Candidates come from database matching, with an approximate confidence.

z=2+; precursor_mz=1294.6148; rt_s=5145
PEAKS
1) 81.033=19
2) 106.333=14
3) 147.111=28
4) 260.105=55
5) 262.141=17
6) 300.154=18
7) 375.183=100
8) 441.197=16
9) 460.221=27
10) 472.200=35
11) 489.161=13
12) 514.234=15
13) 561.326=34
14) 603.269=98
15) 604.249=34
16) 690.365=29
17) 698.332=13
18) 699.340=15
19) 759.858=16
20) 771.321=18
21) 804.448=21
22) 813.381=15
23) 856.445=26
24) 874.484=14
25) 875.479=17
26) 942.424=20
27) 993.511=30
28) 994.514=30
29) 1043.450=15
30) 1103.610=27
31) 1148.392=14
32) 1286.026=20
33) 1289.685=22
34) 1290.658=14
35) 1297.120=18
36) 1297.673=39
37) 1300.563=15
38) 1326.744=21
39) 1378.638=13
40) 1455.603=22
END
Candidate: MQDLDPIETQEWLDALESVLDK (90%)
Calculated monoisotopic mass: 2587.2364 Da | Precursor mass error: -8.2 ppm | Intensity explained: 33% | Backbone bonds with an ion: 10 of 21 | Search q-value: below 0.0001 | Species: Pseudomonas putida | Precursor neutral mass: 2587.215 Da | Residues whose order the peaks leave open: M1-Q2, D3-D5, P6-I7, T9-E11, W12-D14, A15-L16, S18-L20
Interpreted peaks:
y1 147.111
b2 260.105
y2 262.141
int LDA 300.154
int DLDP 441.197
int QDLD 472.200
y5 561.326
y6 690.365
int PIETQE 698.332
b7 813.381
y8 874.484
b8 942.424
y17^2 993.511
b11 1300.563

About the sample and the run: Biological source: Pseudomonas putida KT2440. Sample conditions: strain: KT2440; material: cell pellet; time: 10 hours. Digestion: trypsin. The spectra were recorded on 6550 iFunnel Q-TOF LC/MS.